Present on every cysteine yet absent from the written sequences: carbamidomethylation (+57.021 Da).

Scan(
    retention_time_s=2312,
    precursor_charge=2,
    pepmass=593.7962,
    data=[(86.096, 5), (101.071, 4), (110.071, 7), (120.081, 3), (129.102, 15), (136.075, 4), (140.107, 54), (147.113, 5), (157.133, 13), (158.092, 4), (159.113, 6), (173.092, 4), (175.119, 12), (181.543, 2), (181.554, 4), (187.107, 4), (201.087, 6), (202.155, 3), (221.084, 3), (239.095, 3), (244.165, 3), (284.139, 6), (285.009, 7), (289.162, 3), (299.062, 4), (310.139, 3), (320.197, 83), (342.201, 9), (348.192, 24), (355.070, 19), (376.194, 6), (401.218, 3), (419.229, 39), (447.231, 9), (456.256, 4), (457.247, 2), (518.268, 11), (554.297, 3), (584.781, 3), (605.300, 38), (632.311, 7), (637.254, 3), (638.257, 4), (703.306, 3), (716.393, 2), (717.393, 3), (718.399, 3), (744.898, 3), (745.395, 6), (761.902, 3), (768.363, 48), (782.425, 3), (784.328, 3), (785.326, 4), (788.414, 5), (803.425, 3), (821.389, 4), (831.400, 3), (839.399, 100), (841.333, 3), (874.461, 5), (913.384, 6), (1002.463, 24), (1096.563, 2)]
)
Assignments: imm. Y at 136.075, a1 at 157.133, y1-NH3 at 158.092, y1 at 175.119, y3 at 289.162, a2 at 320.197, b2 at 348.192, y4 at 376.194, b3-H2O at 401.218, b3 at 419.229, y5 at 447.231, y6 at 518.268, y7 at 605.300, y8 at 768.363, y9-H2O at 821.389, y9 at 839.399, y10 at 1002.463
Putative IDs: {"K(prop)YAYSAASGGR": "90%"}
PTMs: propionylation on K1; Theoretical neutral mass: 1185.5778 Da; Error: +0.0 ppm; Protein: Integrin alpha-2 (ITGA2, P17301); Location: 261-271; Organism: Homo sapiens; Neutral mass: 1185.578 Da; Residues the ladder does not order: none

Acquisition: Organisms in this study: Escherichia coli and Homo sapiens. Experimental condition: strain: A549; material: cells; treatment: no fixation; dose: 1 mM labeling reagent; time: 30 min labeling; medium: Ham's F-12K with 10% FBS. The peptides come from proteins digested with trypsin. Instrument = Orbitrap Eclipse; fragmentation = HCD.